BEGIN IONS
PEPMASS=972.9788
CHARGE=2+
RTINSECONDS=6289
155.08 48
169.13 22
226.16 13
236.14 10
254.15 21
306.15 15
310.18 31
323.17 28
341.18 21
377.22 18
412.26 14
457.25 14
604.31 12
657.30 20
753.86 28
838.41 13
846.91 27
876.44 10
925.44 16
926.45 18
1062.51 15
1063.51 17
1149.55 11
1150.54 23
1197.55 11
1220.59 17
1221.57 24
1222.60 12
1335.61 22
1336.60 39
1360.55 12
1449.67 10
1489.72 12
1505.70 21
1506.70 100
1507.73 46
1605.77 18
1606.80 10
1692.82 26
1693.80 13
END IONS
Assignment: GPVSVGIDASHSSFFFYK
How sure: 99%
Modified residues: none
Formula: C92H129N21O26
Calculated mass: 1943.9418 Da
Precursor mass error: +0.7 ppm
Explained intensity: 41%
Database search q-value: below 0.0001
Source protein: Cathepsin S (Ctss, O70370)
Position in protein: 255-272
Organism: Mus musculus
Observed mass: 1943.943 Da
Peak assignments:
b2	155.08
a3	226.16
b3-H2O	236.14
b3	254.15
y2	310.18
b4-H2O	323.17
b4	341.18
y3	457.25
y4	604.31
y6	838.41
y7	925.44
y7 M+1	926.45
y8	1062.51
y8 M+1	1063.51
y9	1149.55
y10	1220.59
y11	1335.61
y13	1505.70

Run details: In terms of species, the sample is from Mus musculus. Enzyme used for proteolysis: trypsin. Run on Orbitrap Exploris 480, fragmented with HCD.